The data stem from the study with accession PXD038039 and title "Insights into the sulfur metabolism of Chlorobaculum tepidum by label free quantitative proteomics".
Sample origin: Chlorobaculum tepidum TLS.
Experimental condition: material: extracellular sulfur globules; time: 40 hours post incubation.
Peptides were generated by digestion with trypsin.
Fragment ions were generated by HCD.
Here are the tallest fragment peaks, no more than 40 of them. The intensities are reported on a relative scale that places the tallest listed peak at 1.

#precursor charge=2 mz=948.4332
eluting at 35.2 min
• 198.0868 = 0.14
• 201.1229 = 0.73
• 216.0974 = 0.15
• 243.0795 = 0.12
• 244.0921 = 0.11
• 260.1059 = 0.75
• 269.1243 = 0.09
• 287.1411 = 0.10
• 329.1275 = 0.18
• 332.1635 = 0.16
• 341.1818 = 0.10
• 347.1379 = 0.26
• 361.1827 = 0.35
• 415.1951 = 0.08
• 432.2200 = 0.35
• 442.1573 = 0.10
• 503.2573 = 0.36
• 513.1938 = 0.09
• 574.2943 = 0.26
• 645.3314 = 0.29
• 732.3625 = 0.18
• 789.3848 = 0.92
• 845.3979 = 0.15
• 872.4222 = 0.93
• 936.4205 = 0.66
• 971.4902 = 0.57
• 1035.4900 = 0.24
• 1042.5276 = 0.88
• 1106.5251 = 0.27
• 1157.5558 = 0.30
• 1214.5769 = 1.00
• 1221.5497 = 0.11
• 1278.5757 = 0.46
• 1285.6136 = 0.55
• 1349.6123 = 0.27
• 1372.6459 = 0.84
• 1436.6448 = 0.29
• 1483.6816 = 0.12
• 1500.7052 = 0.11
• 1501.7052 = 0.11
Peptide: SIMQSAGDAVM[Oxidation]GSAAAAGER
Match probability: 99%
Modified residues: oxidation on M11
Chemical formula: C74H126N24O30S2
Precursor mass error: +0.3 ppm
Intensity explained: 94%
Bond coverage: 16 of 19
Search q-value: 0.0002
Neutral mass: 1894.852 Da
Stretches of unproven order: S1-I2, G18-R20
Marked peaks: int(QS-H2O) = 198.0868, b2 = 201.1229, int(QS) = 216.0974, int(AGD) = 244.0921, int(MQ) = 260.1059, int(MQS-H2O) = 329.1275, b3 = 332.1635, int(MQS) = 347.1379, y3 = 361.1827, y4-NH3 = 415.1951, y4 = 432.2200, y5 = 503.2573, y6 = 574.2943, y7 = 645.3314, y8 = 732.3625, y9 = 789.3848, y10-CH4SO = 872.4222, y10 = 936.4205, y11-CH4SO = 971.4902, y11 = 1035.4900, y12-CH4SO = 1042.5276, y12 = 1106.5251, y13-CH4SO = 1157.5558, y14-CH4SO = 1214.5769, y13 = 1221.5497, y14 = 1278.5757, y15-CH4SO = 1285.6136, y15 = 1349.6123, y16-CH4SO = 1372.6459, y16 = 1436.6448, y17-CH4SO = 1500.7052, y17-CH4SO iso1 = 1501.7052